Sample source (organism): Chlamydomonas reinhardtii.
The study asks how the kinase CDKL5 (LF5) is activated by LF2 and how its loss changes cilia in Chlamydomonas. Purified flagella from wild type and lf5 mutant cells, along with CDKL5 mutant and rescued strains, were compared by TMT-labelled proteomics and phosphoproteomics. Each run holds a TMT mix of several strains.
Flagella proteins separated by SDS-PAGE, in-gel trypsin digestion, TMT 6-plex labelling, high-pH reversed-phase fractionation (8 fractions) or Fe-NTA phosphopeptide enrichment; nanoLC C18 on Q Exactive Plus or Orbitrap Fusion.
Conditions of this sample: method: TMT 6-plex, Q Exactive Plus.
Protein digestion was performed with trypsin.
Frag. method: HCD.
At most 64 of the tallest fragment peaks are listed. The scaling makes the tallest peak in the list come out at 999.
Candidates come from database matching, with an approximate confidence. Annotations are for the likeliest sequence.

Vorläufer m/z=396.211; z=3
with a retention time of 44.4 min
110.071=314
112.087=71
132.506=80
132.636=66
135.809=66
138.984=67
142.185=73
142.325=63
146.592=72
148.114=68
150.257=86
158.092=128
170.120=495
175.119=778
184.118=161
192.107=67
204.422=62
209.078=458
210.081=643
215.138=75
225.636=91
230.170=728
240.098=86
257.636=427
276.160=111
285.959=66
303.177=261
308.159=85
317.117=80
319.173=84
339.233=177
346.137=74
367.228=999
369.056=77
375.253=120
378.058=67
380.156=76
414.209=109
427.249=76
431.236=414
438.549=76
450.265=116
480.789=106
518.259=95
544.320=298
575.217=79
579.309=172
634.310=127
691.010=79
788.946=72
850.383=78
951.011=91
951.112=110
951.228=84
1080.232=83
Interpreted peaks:
immonium H 110.071
immonium R-17 112.087
y1-17 158.092
y1 175.119
b1^2 184.118
cleaved tag 230.170
b2^2 257.636
y2 303.177
a1 339.233
b1 367.228
y3-17 414.209
y3 431.236
b2-64 450.265
y4 544.320
b3-64 579.309
Rank 1: [TMT6plex]-HM[Oxidation]ELQQR
Confidence: high
Other candidates: none close
Calculated monoisotopic mass: 1185.6127 Da | Intensity explained: 53% | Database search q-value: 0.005 | Protein's organism: Chlamydomonas reinhardtii | Measured neutral mass: 1185.611 Da | Stretches of unproven order: none